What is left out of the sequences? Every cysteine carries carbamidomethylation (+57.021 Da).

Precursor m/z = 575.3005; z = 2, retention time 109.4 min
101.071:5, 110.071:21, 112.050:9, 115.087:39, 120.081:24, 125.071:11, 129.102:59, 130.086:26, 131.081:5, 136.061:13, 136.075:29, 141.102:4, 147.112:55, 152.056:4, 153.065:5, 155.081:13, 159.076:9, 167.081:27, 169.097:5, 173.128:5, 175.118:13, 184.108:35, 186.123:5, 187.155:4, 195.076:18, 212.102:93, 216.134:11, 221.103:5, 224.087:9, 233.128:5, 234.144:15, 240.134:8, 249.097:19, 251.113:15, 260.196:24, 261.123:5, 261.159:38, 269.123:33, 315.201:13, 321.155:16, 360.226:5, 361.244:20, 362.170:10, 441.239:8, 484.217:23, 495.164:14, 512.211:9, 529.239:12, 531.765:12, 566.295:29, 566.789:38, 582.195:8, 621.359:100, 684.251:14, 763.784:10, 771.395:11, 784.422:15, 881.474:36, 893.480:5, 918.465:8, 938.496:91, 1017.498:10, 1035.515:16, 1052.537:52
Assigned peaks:
147.11  y1
260.20  y2
361.24  y3
621.36  y5
784.42  y6
881.47  y7
441.24  y7^2
938.50  y8
1052.54  y9
212.10  b2
269.12  b3
529.24  b5
129.10  y1-18
130.09  y1-17
1035.52  y9-17
195.08  b2-17
251.11  b3-18
512.21  b5-17
184.11  a2
566.30  p-18^2
566.79  p-17^2
155.08  int(GP)
233.13  int(PY-28)
261.12  int(PY)
362.17  int(PYT)
136.08  imm Y
Candidate peptides:
#1 PNGPYPYTLK	99%
Formula: C55H80N12O15 | Share of listed intensity explained: 65% | Bond coverage: 8 of 9 | Protein: Heterogeneous nuclear ribonucleoprotein L (HNRNPL, P14866) | Position in protein: 570-579 | Taxon: Homo sapiens | Neutral mass: 1148.586 Da | Stretches of unproven order: P6-Y7

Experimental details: The sample was sourced from Homo sapiens. Sample conditions: strain: K562; material: nuclei; treatment: UV crosslinking; dose: 0.4 J/cm2 UVC; extract: serial poly(A) RNA interactome capture; method: nanoLC-MS/MS Q Exactive Plus, data-dependent; fraction: strong anion exchange pH 11. Dissociation method: HCD.